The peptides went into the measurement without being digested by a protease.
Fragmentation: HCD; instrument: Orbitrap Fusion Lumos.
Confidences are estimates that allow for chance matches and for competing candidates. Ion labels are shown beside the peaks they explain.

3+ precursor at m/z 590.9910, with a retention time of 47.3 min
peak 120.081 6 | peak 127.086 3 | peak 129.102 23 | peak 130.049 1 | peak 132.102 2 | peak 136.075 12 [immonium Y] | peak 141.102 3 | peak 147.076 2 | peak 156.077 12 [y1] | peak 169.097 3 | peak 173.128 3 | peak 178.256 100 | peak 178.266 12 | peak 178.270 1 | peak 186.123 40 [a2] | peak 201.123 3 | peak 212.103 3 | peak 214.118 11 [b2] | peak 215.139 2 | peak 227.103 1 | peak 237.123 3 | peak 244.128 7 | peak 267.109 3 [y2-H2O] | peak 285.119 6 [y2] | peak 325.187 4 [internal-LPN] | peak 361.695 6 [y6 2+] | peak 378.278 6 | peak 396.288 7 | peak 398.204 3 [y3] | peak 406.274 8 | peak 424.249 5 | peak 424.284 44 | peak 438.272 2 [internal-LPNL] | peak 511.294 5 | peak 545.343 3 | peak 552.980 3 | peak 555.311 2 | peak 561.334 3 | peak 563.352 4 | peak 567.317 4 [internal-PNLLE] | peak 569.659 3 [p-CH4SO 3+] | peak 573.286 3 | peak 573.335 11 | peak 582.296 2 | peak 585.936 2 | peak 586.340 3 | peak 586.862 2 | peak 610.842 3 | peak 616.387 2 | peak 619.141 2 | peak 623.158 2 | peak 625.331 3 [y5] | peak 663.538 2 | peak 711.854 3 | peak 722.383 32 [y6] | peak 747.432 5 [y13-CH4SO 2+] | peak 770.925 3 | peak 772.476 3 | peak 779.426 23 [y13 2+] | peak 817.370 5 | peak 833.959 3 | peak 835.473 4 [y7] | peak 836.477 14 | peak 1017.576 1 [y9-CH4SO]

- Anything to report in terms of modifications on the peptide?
  Yes, the following: oxidation on M7.

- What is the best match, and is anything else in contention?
  NVGYKKM(+15.99)VLPNLLEH
Probability: 99%
Alternative assignments: n/a

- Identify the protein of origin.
  Secreted frizzled-related protein 1 (SFRP1, Q8N474), residues 70 to 84.

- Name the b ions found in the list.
  b2.